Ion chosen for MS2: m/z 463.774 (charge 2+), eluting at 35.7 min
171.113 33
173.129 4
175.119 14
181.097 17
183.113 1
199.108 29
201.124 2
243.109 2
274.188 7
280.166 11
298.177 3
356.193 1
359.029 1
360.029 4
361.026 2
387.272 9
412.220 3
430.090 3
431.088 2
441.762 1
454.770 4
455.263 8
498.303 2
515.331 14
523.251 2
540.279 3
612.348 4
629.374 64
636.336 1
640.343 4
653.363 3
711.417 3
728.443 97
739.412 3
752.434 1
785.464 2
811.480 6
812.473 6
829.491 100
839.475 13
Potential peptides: {"PTVNQLVR": "99%"}
Modified residues: none | Monoisotopic mass: 925.5345 Da | Intensity explained: 92% | Bond coverage: 7 of 7
Marked peaks:
175.119 y1
274.188 y2
387.272 y3
515.331 y4
629.374 y5
728.443 y6
829.491 y7
199.108 b2
298.177 b3
412.220 b4
540.279 b5
653.363 b6
752.434 b7
498.303 y4-NH3
612.348 y5-NH3
711.417 y6-NH3
811.480 y7-H2O
181.097 b2-H2O
280.166 b3-H2O
523.251 b5-NH3
636.336 b6-NH3
171.113 a2
454.770 prec-H2O²⁺
455.263 prec-NH3²⁺
173.129 int TV-CO
183.113 int TV-H2O
201.124 int TV
243.109 int NQ
356.193 int NQL

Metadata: The sample analysed here came from Dehalococcoides mccartyi CBDB1. The study examines how the proteome and the lysine acetylome of the organohalide-respiring bacterium Dehalococcoides mccartyi strain CBDB1 change across growth phases when it grows on 1,2,3-trichlorobenzene. Triplicate cultures were harvested in exponential and stationary phase. A second experiment also covered the inoculum and a control culture without electron acceptor, alongside transcript quantification of reductive dehalogenase genes. Recorded for this sample: strain: CBDB1; material: cells; medium: carbonate-buffered synthetic medium with acetate, hydrogen and 1,2,3-trichlorobenzene. Proteins were subjected to digestion with trypsin.